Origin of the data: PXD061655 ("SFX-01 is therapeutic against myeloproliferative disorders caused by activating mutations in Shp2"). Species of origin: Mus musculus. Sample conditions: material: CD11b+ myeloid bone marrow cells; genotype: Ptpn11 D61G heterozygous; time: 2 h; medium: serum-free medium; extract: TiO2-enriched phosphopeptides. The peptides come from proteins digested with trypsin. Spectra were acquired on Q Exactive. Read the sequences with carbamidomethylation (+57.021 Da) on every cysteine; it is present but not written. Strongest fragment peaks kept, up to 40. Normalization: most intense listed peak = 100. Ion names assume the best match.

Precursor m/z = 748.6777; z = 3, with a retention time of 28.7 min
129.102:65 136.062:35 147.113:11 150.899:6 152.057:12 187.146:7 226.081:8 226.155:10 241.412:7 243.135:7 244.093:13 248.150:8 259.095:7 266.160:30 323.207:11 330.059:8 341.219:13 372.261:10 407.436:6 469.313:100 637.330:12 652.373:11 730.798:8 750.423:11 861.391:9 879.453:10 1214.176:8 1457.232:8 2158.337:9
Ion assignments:
y1 147.113
y3 372.261
y4 469.313
b2 266.160
b5 637.330
b7 879.453
y1-H2O 129.102
y6-H3PO4 652.373
y7-NH3 861.391
b2-H2O 248.150
internal EN-H2O 226.081
internal PK 226.155
internal EL 243.135
internal EN 244.093
internal PPK 323.207
Possible peptides: {"HKEELLENEDEQNS(ph)PPKK": 0.90}
Elemental formula: C91H147N26O38P; Theoretical neutral mass: 2243.0107 Da; Precursor error: +0.2 ppm; Cleavages seen: 6 of 17; Neutral mass: 2243.011 Da; Order taken from the database: H1-K2, E3-L5, L6-E7, N8-S14, P16-K17